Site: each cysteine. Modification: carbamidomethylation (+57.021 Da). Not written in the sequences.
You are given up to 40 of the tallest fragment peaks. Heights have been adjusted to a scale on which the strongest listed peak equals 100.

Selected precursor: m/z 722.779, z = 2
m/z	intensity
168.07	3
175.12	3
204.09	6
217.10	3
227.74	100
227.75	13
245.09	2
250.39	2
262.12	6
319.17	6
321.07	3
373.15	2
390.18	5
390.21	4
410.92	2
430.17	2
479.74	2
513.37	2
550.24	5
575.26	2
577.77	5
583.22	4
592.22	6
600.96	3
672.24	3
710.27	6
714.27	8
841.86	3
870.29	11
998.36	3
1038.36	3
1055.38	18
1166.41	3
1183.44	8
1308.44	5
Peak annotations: y1 +R 175.12, y3 +GS 319.17, y4 +A 390.21, y5 +C 550.24, y6 +C 710.27, y7 +C 870.29, y8 +Q 998.36, y9 +G 1055.38, y10 +Q 1183.44, y10++ 592.22, b2 +FN 262.12, b3 +Q 390.18, b5 +GQ 575.26, y10-NH3 1166.41, y10-H2O++ 583.22, b2-NH3 245.09, b3-NH3 373.15, b4-NH3 430.17, parent-NH3++ 714.27, int(CC) 321.07
Candidate: FNQGQCCCAGSR, confident
Modifications: only the fixed ones | Chemical formula: C54H85N21O20S3 | Share of listed intensity explained: 41% | Bond coverage: 9 of 11 | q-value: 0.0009 | Peptide ends: one end was not made by the enzyme | Residues whose order the peaks leave open: F1-N2, G10-S11

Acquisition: Proteins were subjected to digestion with trypsin. The peptide ions were fragmented by HCD.